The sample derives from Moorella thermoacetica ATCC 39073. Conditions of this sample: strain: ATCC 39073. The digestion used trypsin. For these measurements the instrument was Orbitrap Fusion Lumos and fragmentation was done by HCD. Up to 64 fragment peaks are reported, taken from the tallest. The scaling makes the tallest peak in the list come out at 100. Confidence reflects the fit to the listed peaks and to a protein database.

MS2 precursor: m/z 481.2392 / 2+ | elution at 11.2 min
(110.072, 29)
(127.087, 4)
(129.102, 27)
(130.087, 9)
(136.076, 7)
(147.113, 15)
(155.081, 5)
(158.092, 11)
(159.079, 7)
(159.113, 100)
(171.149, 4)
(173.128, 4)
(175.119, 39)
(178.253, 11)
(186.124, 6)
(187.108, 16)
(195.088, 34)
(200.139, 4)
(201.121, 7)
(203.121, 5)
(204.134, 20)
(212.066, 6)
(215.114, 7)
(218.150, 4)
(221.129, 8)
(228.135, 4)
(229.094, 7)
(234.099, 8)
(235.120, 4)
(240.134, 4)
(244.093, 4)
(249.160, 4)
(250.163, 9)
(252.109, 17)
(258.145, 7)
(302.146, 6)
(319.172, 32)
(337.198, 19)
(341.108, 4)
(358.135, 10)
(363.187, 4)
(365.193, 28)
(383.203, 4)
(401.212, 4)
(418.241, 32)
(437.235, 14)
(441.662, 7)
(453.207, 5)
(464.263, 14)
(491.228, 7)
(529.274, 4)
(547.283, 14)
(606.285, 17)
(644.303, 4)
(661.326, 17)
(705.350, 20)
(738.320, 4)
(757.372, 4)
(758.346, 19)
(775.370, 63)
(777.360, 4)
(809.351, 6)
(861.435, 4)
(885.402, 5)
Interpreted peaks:
y_1-NH3+: 158.09
a_2+: 159.11
y_1+: 175.12
b_2+: 187.11
int(NN): 229.09
int(NE): 244.09
y_3-NH3+: 302.15
y_3+: 319.17
int(NNE): 358.14
y_4-NH3+: 401.21
y_4+: 418.24
y_5-H2O+: 529.27
y_5+: 547.28
y_6-NH3+: 644.30
y_6+: 661.33
y_7-NH3+: 758.35
y_7+: 775.37
Interpretation: SVNNEVGSR [confident, 99%]
Modifications: none | Elemental formula: C37H64N14O16 | Bonds covered: 6 of 8 | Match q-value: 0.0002 | Measured neutral mass: 960.464 Da